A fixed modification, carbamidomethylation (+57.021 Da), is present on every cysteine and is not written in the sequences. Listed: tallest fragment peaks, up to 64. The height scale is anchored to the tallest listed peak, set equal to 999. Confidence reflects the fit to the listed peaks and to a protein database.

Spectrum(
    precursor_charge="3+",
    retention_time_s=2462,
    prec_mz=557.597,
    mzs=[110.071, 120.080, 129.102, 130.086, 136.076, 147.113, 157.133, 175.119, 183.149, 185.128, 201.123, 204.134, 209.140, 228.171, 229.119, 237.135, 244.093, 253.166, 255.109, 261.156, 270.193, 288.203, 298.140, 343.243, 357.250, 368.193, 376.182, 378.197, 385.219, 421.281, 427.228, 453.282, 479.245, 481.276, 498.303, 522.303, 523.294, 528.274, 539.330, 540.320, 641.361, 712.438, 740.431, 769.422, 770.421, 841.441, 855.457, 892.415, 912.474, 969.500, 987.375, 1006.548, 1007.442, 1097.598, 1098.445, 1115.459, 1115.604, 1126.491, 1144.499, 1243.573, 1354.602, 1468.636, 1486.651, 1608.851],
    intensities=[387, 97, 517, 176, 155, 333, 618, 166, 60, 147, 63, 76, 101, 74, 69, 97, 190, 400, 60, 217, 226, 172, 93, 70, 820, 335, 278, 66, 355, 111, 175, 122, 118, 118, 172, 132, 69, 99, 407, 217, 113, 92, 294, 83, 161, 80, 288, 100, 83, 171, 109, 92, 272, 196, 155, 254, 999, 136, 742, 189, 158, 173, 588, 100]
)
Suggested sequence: AIDQVHDEFHTSGSK
Est. probability: 99%
Lower-ranked matches: none close
Modifications: none | Molecular formula: C71H107N21O26 | Share of listed intensity explained: 35% | Bonds covered: 8 of 14 | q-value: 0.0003 | Order taken from the database: A1-I2, D3-Q4, E8-H10, S12-S14
Explained peaks:
110.071: imm. H
120.080: imm. F
129.102: y(1)-H2O+
130.086: y(1)-NH3+
147.113: y(1)+
157.133: a(2)+
185.128: b(2)+
378.197: y(4)+
479.245: y(5)+
892.415: y(8)+
1007.442: y(9)+
1126.491: y(10)-H2O+
1144.499: y(10)+
1243.573: y(11)+
1354.602: y(12)-NH3+
1468.636: y(13)-H2O+
1486.651: y(13)+

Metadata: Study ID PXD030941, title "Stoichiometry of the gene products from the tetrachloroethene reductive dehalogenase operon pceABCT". Cleaved with trypsin. Acquired on Orbitrap Exploris 480.